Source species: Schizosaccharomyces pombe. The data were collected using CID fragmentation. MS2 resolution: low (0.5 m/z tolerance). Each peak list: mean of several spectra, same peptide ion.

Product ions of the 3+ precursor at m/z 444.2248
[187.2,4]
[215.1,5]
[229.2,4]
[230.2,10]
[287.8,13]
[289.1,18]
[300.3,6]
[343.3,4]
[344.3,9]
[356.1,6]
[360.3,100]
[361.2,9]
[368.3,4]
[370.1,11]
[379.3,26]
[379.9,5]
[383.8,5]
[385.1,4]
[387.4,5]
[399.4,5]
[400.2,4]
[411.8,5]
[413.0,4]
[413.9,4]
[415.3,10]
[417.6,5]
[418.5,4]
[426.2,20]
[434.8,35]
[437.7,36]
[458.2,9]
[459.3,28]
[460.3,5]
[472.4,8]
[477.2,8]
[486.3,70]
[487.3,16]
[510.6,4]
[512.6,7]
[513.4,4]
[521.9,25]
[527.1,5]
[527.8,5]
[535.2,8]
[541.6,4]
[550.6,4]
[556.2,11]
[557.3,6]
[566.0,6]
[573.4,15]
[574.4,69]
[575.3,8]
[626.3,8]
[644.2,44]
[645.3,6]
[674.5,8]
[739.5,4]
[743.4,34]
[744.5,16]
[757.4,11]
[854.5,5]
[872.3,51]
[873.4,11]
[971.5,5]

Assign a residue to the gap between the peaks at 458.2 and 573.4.
The distance between the peaks is 115.2, which fits the residue mass of aspartate (D), 115.0.

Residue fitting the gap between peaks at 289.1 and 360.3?
The peaks are 71.2 apart, matching alanine (A) with residue mass 71.0.

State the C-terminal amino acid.
R, that is, arginine.

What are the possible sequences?
LSADADALDVANR, probability 99%

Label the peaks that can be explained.
y2: 289.1
y6^2: 344.3
y3: 360.3
y3+i: 361.2
b8-H2O^2 or b4-NH3: 370.1
b8^2: 379.3
y8^2: 437.7
b5: 458.2
y4: 459.3
y4+i: 460.3
b10^2: 486.3
y5-H2O: 556.2
y11^2: 566.0
b6: 573.4
y5: 574.4
y5+i: 575.3
b7-H2O: 626.3
b7: 644.2
b7+i: 645.3
b8: 757.4
b9: 872.3
b10: 971.5

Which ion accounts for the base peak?
m/z 360.3: y3, the last 3 residues (ANR), charge 1+.

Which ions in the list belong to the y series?
y2, y3, y4, y5, y6, y8 and y11.